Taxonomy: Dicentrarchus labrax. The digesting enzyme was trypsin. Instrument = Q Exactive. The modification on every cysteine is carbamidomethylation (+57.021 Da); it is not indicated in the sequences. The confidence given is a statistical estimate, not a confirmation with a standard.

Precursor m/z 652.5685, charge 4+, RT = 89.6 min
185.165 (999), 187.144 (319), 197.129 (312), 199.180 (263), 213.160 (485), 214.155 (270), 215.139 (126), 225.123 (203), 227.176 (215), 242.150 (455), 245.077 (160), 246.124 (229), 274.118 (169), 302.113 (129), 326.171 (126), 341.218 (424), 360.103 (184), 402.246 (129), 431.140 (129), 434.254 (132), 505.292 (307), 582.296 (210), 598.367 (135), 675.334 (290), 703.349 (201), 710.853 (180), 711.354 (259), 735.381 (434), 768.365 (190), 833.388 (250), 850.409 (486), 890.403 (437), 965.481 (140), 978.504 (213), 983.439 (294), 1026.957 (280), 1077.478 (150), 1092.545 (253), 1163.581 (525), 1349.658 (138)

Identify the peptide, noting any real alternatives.
VLQLTSWDEDAWANKDTEAMKR (99%)

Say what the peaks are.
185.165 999 a2
187.144 319 LT-CO internal
197.129 312 LT-H2O internal
199.180 263 ?
213.160 485 b2
214.155 270 LQ-CO internal
215.139 126 LT internal
225.123 203 ?
227.176 215 ?
242.150 455 LQ internal
245.077 160 DE internal
246.124 229 SW-CO internal
274.118 169 SW internal
302.113 129 WD internal
326.171 126 ?
341.218 424 b3
360.103 184 DED internal
402.246 129 ?
431.140 129 DEDA internal
434.254 132 y3
505.292 307 y4
582.296 210 y10^2+
598.367 135 ?
675.334 290 y11^2+
703.349 201 ?
710.853 180 y12^2+
711.354 259 y12^2+ isotope
735.381 434 y6
768.365 190 y13^2+
833.388 250 y7-NH3
850.409 486 y7
890.403 437 y15^2+
965.481 140 ?
978.504 213 y8
983.439 294 y16^2+
1026.957 280 y17^2+
1077.478 150 y18^2+
1092.545 253 y9
1163.581 525 y10
1349.658 138 y11

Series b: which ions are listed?
b2 and b3.

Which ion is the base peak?
Peak m/z 185.165 -> a2: the first 2 residues (VL), charge 1+, minus CO.